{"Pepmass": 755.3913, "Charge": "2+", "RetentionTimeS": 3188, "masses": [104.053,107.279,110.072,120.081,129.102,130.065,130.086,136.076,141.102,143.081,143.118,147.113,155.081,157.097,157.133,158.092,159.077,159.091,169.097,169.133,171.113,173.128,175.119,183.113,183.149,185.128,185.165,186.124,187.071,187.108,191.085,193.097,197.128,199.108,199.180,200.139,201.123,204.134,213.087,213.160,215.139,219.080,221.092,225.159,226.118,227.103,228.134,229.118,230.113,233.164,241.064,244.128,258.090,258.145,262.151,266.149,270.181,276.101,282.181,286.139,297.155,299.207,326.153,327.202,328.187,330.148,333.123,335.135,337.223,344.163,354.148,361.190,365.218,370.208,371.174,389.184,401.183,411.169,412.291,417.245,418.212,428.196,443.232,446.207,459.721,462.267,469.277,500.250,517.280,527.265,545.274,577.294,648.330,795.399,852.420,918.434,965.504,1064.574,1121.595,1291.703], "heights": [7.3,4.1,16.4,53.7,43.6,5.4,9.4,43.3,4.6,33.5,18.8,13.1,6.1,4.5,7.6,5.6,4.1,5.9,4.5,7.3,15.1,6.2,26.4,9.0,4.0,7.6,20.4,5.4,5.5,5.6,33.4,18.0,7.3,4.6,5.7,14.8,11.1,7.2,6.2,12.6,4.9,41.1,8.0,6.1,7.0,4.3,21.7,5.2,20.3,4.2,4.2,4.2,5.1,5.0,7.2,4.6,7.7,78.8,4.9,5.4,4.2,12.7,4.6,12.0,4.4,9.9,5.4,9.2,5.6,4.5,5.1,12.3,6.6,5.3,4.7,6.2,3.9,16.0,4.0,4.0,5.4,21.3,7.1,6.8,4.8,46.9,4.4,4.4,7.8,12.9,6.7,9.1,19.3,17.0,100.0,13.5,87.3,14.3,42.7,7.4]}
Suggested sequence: SMGLGVLGFADSLSR, 0.99
PTMs: none; Formula: C65H108N18O21S; Precursor error: +1.5 ppm; Backbone bonds with an ion: 12 of 14; Neutral mass: 1508.768 Da; Residues whose order the peaks leave open: S1-M2, S12-L13
Annotation:
m/z 104.053: imm M
m/z 120.081: imm F
m/z 129.102: int. GV-CO
m/z 143.118: int. GL-CO
m/z 157.097: int. GV
m/z 158.092: y1-NH3
m/z 159.077: int. AD-CO
m/z 171.113: int. GL
m/z 173.128: int. SL-CO
m/z 175.119: y1
m/z 183.113: int. SL-H2O
m/z 185.165: int. VL-CO
m/z 187.071: int. AD
m/z 191.085: a2
m/z 201.123: int. SL
m/z 213.160: int. VL
m/z 219.080: b2
m/z 228.134: int. GLG
m/z 258.090: b3-H2O
m/z 262.151: y2
m/z 270.181: int. LGV
m/z 276.101: b3
m/z 327.202: int. GLGV
m/z 361.190: a4
m/z 371.174: b4-H2O
m/z 389.184: b4
m/z 418.212: a5
m/z 428.196: b5-H2O
m/z 446.207: b5
m/z 462.267: y4
m/z 517.280: a6
m/z 527.265: b6-H2O
m/z 545.274: b6
m/z 577.294: y5
m/z 648.330: y6
m/z 795.399: y7
m/z 852.420: y8
m/z 965.504: y9
m/z 1064.574: y10
m/z 1121.595: y11
m/z 1291.703: y13

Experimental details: Sample organism: Aliivibrio salmonicida LFI1238. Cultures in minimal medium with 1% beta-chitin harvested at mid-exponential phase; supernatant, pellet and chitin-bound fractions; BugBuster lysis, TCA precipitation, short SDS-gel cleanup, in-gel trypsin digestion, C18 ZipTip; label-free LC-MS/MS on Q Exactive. Experimental condition: strain: LFI1238; medium: minimal medium with 1% beta-chitin as sole carbon source; time: mid-exponential phase. Cleaved with trypsin. Instrument = Q Exactive; fragmentation = HCD.